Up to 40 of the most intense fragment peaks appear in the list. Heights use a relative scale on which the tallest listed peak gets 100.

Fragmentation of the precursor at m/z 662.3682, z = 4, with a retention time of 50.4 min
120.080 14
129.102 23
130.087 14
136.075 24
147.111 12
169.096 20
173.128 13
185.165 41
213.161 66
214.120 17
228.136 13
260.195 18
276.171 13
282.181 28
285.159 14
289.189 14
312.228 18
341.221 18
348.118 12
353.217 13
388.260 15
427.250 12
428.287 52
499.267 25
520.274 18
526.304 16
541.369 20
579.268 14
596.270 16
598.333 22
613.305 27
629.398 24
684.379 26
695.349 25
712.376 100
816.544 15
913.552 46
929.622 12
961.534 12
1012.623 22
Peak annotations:
147.111 y1
260.195 y2
428.287 y4
541.369 y5
816.544 y7
929.622 y8
214.120 b2
598.333 b5
712.376 b6
129.102 y1-18
130.087 y1-17
695.349 b6-17
684.379 a6
282.181 int. LPA
499.267 int. NLDR
120.080 F immonium
136.075 Y immonium
Suggested sequence: VNLDRNPLTTVEDSYLFKLPALK (prob. 90%)
Modifications: none; Chemical formula: C121H196N30O36; Calculated monoisotopic mass: 2645.4429 Da; Matched intensity: 48%; Backbone bonds with an ion: 9 of 22; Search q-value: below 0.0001; Precursor neutral mass: 2645.444 Da; Order taken from the database: V1-N2, L3-R5, P7-Y15, F17-K18, P20-A21

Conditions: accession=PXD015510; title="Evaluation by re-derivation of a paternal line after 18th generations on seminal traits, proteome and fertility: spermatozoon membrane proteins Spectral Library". The analysed material came from Oryctolagus cuniculus cuniculus. The study asks whether 18 generations of selection for daily growth in a paternal rabbit line changed seminal traits, seminal plasma and sperm proteome, and fertility, comparing two groups re-derived from vitrified embryos. This dataset is the spectral library for spermatozoon membrane proteins, built from a pool of all membrane samples. Digestion protease: trypsin. The measurements were made on TripleTOF 5600.